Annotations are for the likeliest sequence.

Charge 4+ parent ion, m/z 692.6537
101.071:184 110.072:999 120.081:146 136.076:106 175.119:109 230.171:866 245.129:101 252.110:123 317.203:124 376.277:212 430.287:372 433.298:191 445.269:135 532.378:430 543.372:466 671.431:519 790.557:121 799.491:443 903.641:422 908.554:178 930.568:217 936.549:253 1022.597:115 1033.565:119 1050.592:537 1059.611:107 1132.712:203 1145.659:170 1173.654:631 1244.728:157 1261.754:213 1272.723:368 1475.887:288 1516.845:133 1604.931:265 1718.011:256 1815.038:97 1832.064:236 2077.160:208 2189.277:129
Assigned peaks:
376.28 → y1 +K[TMT6plex]
433.30 → y2 +G
790.56 → y3 +K[TMT6plex]
903.64 → y4 +I
1132.71 → y6 +ND
1261.75 → y7 +E
1475.89 → y9 +TL
1604.93 → y10 +E
1718.01 → y11 +L
1832.06 → y12 +N
317.20 → b1 +[TMT6plex]-S
430.29 → b2 +I
543.37 → b3 +I
671.43 → b4 +Q
799.49 → b5 +Q
936.55 → b6 +H
1050.59 → b7 +N
1244.73 → y7-NH3
1815.04 → y12-NH3
1033.57 → b7-NH3
1145.66 → b8-H2O
908.55 → a6
1022.60 → a7
252.11 → HN internal
101.07 → Imm-Q
110.07 → Imm-H
230.17 → whole tag
Peptide candidates:
1. [TMT6plex]-SIIQQHNLETLENDIK[TMT6plex]GK[TMT6plex] | 0.99
Mods: a TMT 6/10/11-plex tag on the N-terminus, a TMT 6/10/11-plex tag on K16 and a TMT 6/10/11-plex tag on K18
Molecular formula: C113[13C]12H210N29[15N]3O37
Monoisotopic mass: 2766.5848 Da
Explained intensity: 74%
Bond coverage: 15 of 17
Protein: Phosphatidylinositol 4-phosphate 3-kinase C2 domain-containing subunit alpha (PIK3C2A, O00443)
Position in protein: 857-874
Organism: Homo sapiens
Order not shown by the fragments: T10-L11, N13-D14

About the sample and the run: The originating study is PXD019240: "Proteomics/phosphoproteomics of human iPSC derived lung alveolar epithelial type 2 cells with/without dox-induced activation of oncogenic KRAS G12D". The material is from Homo sapiens. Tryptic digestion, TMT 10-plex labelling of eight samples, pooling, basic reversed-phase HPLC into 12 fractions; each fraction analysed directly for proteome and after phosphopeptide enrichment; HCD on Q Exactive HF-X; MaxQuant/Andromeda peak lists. Sample conditions: strain: iPSC line with NKX2-1 GFP and SFTPC tdTomato reporters; material: iPSC-derived alveolar epithelial type 2 cells; genotype: doxycycline-inducible KRAS G12D in AAVS1; extract: whole proteome; tmt mix: doxycycline vs vehicle. Protease used: trypsin. Acquisition was done on Q Exactive HF-X. Peaks come from MaxQuant's processed lists, in which most multiply charged fragments are given as 1+.